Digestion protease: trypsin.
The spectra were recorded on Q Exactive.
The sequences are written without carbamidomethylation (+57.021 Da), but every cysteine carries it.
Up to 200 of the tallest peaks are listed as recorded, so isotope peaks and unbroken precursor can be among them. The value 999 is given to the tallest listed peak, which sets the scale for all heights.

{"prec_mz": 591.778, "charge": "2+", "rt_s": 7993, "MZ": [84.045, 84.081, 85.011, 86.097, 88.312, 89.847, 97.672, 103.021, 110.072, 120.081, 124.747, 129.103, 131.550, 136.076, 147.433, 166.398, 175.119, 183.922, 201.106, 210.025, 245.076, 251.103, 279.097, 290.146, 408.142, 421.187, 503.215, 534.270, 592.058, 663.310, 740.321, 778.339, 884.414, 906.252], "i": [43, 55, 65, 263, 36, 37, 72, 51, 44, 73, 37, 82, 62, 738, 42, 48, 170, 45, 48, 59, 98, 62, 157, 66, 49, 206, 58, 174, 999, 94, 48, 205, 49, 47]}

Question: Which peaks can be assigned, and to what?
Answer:
* 84.045 = imm. E-H2O
* 86.097 = imm. L/I
* 136.076 = imm. Y
* 175.119 = y1
* 245.076 = internal DE
* 251.103 = internal YD-CO
* 279.097 = internal YD
* 290.146 = y2
* 408.142 = internal YDE
* 421.187 = y3
* 503.215 = b4-NH3
* 534.270 = y4
* 663.310 = y5
* 778.339 = y6

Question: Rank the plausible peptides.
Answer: QLYDELMDR
Confidence: 0.99